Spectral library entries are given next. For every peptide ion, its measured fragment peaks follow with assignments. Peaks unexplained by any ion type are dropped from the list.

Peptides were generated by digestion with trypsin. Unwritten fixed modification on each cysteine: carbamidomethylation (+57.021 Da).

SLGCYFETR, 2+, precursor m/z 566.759
932.391 (rel. 869) [y7]
875.369 (rel. 111) [y6]
715.338 (rel. 333) [y5]
552.277 (rel. 145) [y4]
405.208 (rel. 30) [y3]
276.166 (rel. 110) [y2]
258.144 (rel. 176) [b3]
240.134 (rel. 108) [b3-H2O]
201.123 (rel. 293) [b2]
183.113 (rel. 45) [b2-H2O]
175.119 (rel. 168) [y1]
173.128 (rel. 1000) [a2]
136.075 (rel. 316) [imm(Y)]
133.043 (rel. 65) [imm(C(cam))]
120.081 (rel. 322) [imm(F)]
102.055 (rel. 45) [imm(E)]
Reliability: 99%

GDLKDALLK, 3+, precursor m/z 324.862
687.440 (rel. 212) [y6]
600.300 (rel. 101) [b6]
559.344 (rel. 277) [y5]
541.334 (rel. 96) [y5-H2O]
529.261 (rel. 66) [b5]
511.250 (rel. 60) [b5-H2O]
444.316 (rel. 87) [y4]
428.250 (rel. 78) [internal LKDA]
400.765 (rel. 75) [y7++]
373.280 (rel. 82) [y3]
357.214 (rel. 76) [internal DLK]
344.222 (rel. 71) [y6++]
335.709 (rel. 53) [y6-NH3++]
315.165 (rel. 44) [internal KDA]
300.155 (rel. 161) [internal DAL]
260.197 (rel. 467) [y2]
242.186 (rel. 142) [y2-H2O]
173.055 (rel. 123) [b2]
147.113 (rel. 661) [y1]
145.061 (rel. 134) [a2]
130.086 (rel. 457) [y1-NH3]
129.102 (rel. 1000) [y1-H2O]
Reliability: 99%